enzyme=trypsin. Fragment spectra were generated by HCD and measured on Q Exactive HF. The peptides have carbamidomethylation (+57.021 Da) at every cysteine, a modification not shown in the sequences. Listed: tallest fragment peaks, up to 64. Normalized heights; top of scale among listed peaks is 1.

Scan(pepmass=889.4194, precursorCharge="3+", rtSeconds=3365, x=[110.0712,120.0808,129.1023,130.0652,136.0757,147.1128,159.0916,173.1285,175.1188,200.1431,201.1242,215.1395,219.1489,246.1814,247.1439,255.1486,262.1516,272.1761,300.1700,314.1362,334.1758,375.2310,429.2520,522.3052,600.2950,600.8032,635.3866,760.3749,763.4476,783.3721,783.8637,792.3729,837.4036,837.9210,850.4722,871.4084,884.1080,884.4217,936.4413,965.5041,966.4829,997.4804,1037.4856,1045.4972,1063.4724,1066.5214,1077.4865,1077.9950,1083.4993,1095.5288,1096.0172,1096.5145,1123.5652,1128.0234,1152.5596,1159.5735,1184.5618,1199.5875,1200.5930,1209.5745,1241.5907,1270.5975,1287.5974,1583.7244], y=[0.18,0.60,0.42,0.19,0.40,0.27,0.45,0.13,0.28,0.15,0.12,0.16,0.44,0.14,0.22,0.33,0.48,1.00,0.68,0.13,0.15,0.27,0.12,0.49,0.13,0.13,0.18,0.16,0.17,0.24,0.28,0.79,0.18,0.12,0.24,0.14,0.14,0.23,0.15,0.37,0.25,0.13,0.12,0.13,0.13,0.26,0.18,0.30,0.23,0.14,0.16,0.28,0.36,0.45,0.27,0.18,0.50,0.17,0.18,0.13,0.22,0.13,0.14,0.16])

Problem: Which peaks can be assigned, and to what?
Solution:
- y1 +R, 175.1188
- y2 +S, 262.1516
- y3 +I, 375.2310
- y4 +F, 522.3052
- y5 +I, 635.3866
- y6 +Q, 763.4476
- y7 +S, 850.4722
- y8 +D, 965.5041
- y10 +GT, 1123.5652
- y11 +M[+15.9949], 1270.5975
- y14 +PTD, 1583.7244
- y14++, 792.3729
- b2 +FV, 247.1439
- b3 +S, 334.1758
- b9, 1083.4993
- y14-CH4SO++, 760.3749
- y14-H2O++, 783.3721
- y14-NH3++, 783.8637
- b4-H2O, 429.2520
- b8-H2O, 936.4413
- a2, 219.1489
- internal-SI-CO, 173.1285
- internal-SI, 201.1242
- internal-IT, 215.1395
- internal-PTD, 314.1362
- imm F, 120.0808
- imm Y, 136.0757

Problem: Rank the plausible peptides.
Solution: FVSITDQYEPTDM[+15.9949]GTDSQIFISR
Certainty: high
Also possible: none

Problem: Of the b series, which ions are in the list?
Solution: b2, b3 and b9.